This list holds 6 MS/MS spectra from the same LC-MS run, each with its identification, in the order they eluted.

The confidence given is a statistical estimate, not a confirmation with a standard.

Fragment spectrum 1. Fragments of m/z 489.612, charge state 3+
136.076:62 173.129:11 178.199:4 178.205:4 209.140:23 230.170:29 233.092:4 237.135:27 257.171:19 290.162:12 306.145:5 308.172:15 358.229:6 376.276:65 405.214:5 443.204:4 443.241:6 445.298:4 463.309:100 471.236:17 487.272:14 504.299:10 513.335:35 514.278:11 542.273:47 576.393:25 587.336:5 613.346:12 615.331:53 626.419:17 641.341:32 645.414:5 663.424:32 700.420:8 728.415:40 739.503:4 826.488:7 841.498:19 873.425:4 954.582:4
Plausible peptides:
  HVAYAVYSLSK[TMT6plex] (confidence 99%)
Modifications: a TMT 6/10/11-plex tag on K11 | Formula: C66[13C]4H108N15[15N]O18 | Intensity explained: 68% | Backbone bonds with an ion: 9 of 10
Fragment assignments: Imm-Y at 136.076 | a2 at 209.140 | tag ion at 230.170 | b2 at 237.135 | b3-H2O at 290.162 | int(AYA) at 306.145 | b3 at 308.172 | y1 at 376.276 | int(VAYA) at 405.214 | a4 at 443.241 | y2-H2O at 445.298 | y2 at 463.309 | b4 at 471.236 | a5 at 514.278 | b5 at 542.273 | y3 at 576.393 | a6 at 613.346 | b6 at 641.341 | y4-H2O at 645.414 | y4 at 663.424 | y5 at 826.488 | b8-H2O at 873.425

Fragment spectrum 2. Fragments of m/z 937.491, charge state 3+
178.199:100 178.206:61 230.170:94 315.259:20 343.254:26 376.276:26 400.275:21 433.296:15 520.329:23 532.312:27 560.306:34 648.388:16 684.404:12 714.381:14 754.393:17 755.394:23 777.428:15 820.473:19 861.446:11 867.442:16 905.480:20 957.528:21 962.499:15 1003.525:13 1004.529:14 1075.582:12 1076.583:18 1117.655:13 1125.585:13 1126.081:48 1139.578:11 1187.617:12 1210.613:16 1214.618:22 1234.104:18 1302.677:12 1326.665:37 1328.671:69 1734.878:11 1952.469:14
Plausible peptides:
  [TMT6plex]-LGC[Carbamidomethyl]PGFTLPEHRPNPEEGGASK[TMT6plex] as its M+2 isotope (confidence 98%)
Modifications: a TMT 6/10/11-plex tag on the N-terminus, carbamidomethylation on C3 and a TMT 6/10/11-plex tag on K22 | Formula: C117[13C]8H196N32[15N]2O37S | Intensity explained: 43% | Backbone bonds with an ion: 13 of 21 | Protein match: Glutamate--cysteine ligase catalytic subunit (Gclc, P97494)
Fragment assignments: tag ion at 230.170 | a1 at 315.259 | b1 at 343.254 | y1 at 376.276 | b2 at 400.275 | a3 at 532.312 | b3 at 560.306 | y5 at 648.388 | b5 at 714.381 | y12²⁺ at 754.393 | y6 at 777.428 | b6 at 861.446 | y14²⁺ at 867.442 | b7 at 962.499 | y8 at 1003.525 | y8 M+1 at 1004.529 | b8 at 1075.582 | b8 M+1 at 1076.583 | y10 at 1214.618

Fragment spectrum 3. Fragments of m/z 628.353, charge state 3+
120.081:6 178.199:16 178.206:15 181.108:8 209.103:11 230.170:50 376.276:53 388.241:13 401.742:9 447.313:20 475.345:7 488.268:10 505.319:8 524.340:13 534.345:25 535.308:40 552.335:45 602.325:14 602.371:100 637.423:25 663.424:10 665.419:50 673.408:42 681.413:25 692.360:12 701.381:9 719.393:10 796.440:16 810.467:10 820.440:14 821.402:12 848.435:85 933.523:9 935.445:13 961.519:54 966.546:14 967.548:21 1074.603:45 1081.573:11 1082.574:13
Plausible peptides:
  [TMT6plex]-PPQLHN[Deamidated]GLDFSAK[TMT6plex] (confidence 99%)
Modifications: a TMT 6/10/11-plex tag on the N-terminus, deamidation on N6 and a TMT 6/10/11-plex tag on K13 | Formula: C80[13C]8H137N19[15N]2O24 | Intensity explained: 43% | Backbone bonds with an ion: 9 of 12 | Protein match: Phosphoenolpyruvate carboxykinase, cytosolic [GTP] (Pck1, Q9Z2V4)
Fragment assignments: Imm-F at 120.081 | tag ion at 230.170 | y1 at 376.276 | b5²⁺ at 401.742 | y2 at 447.313 | a3 at 524.340 | y3 at 534.345 | b3-NH3 at 535.308 | b3 at 552.335 | a4 at 637.423 | b4 at 665.419 | y4 at 681.413 | y5 at 796.440 | y7 at 966.546 | y8 at 1081.573 | y8 M+1 at 1082.574

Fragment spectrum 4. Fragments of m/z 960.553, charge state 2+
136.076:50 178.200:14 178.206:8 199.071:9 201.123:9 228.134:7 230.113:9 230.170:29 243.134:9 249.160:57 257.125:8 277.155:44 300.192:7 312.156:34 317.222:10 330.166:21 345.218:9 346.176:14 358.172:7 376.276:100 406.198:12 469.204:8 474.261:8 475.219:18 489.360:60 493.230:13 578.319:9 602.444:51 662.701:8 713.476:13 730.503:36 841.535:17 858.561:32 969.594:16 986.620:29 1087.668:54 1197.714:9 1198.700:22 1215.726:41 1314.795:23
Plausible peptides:
  YLESLVQTQQQLIK[TMT6plex] (confidence 99%)
Modifications: a TMT 6/10/11-plex tag on K14 | Formula: C84[13C]4H147N20[15N]O26 | Intensity explained: 90% | Backbone bonds with an ion: 12 of 13 | Protein match: Sorting nexin-2 (Snx2, Q9CWK8)
Fragment assignments: Imm-Y at 136.076 | int(SL) at 201.123 | int(VQ) at 228.134 | int(QT) at 230.113 | tag ion at 230.170 | int(LE) at 243.134 | a2 at 249.160 | int(QQ) at 257.125 | b2 at 277.155 | int(SLV) at 300.192 | int(LES-H2O) at 312.156 | int(LES) at 330.166 | int(QTQ) at 358.172 | y1 at 376.276 | b3 at 406.198 | b4-H2O at 475.219 | y2 at 489.360 | b4 at 493.230 | y3 at 602.444 | y4-NH3 at 713.476 | y4 at 730.503 | y5-NH3 at 841.535 | y5 at 858.561 | y6-NH3 at 969.594 | y6 at 986.620 | y7 at 1087.668 | y8-H2O at 1197.714 | y8-NH3 at 1198.700 | y8 at 1215.726 | y9 at 1314.795

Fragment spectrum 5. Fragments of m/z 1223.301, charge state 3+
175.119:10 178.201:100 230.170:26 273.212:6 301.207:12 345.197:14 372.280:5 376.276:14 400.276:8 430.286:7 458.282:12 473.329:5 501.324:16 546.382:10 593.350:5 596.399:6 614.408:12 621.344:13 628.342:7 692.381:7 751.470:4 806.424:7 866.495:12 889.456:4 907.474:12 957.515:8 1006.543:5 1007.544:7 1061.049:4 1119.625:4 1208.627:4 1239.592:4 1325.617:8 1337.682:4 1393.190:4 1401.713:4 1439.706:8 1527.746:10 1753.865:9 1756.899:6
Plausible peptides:
  [TMT6plex]-AVTLHDQGTTQWADLSSQFYLREEDIGK[TMT6plex] as its M+1 isotope (confidence 90%)
Modifications: a TMT 6/10/11-plex tag on the N-terminus and a TMT 6/10/11-plex tag on K28 | Formula: C157[13C]8H254N40[15N]2O52 | Intensity explained: 36% | Backbone bonds with an ion: 9 of 27 | Protein match: Ubiquitin-like modifier-activating enzyme 1 (Uba1, Q02053)
Fragment assignments: tag ion at 230.170 | a1 at 273.212 | b1 at 301.207 | a2 at 372.280 | y1 at 376.276 | b2 at 400.276 | a3 at 473.329 | b3 at 501.324 | y3 at 546.382 | b4-H2O at 596.399 | b4 at 614.408 | b5 at 751.470 | b6 at 866.495 | y14²⁺ at 957.515 | b14 at 1753.865

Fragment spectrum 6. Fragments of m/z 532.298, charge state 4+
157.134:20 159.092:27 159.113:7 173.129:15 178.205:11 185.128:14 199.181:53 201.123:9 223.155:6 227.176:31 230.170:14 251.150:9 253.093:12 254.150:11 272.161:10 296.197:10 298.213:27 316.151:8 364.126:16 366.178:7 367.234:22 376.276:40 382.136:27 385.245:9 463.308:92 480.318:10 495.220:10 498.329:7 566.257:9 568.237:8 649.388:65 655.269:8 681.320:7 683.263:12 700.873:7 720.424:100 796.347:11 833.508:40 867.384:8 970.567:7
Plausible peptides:
  LIALSIDSVEDHLAWSK[TMT6plex] (confidence 98%)
Modifications: a TMT 6/10/11-plex tag on K17 | Formula: C94[13C]4H157N22[15N]O29 | Intensity explained: 86% | Backbone bonds with an ion: 10 of 16 | Protein match: Peroxiredoxin-6 (Prdx6, O08709)
Fragment assignments: int(IA-CO) at 157.134 | Imm-W at 159.092 | int(LS-CO) at 173.129 | int(IA) at 185.128 | a2 at 199.181 | int(LS) at 201.123 | y2-H2O²⁺ at 223.155 | b2 at 227.176 | tag ion at 230.170 | int(HL) at 251.150 | int(DH) at 253.093 | int(ALS-H2O) at 254.150 | int(ALS) at 272.161 | b3 at 298.213 | int(SID) at 316.151 | int(EDH-H2O) at 364.126 | int(DHL) at 366.178 | y1 at 376.276 | int(EDH) at 382.136 | int(IALS) at 385.245 | y2 at 463.308 | b5-H2O at 480.318 | int(EDHL) at 495.220 | b5 at 498.329 | y3 at 649.388 | y10²⁺ at 700.873 | y4 at 720.424 | y5 at 833.508 | y6 at 970.567

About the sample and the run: The sample was prepared from Mus musculus. Conditions of this sample: run type: fraction series; material: liver; genotype: Hlcs floxed; time: 24 h fasted; tmt mix: eGFP-injected control and iCre-injected Hlcs liver knockout; fraction: 5. Enzymatic digestion was performed using trypsin. The mass spectrometer used was Orbitrap Fusion Lumos, with HCD as the fragmentation method.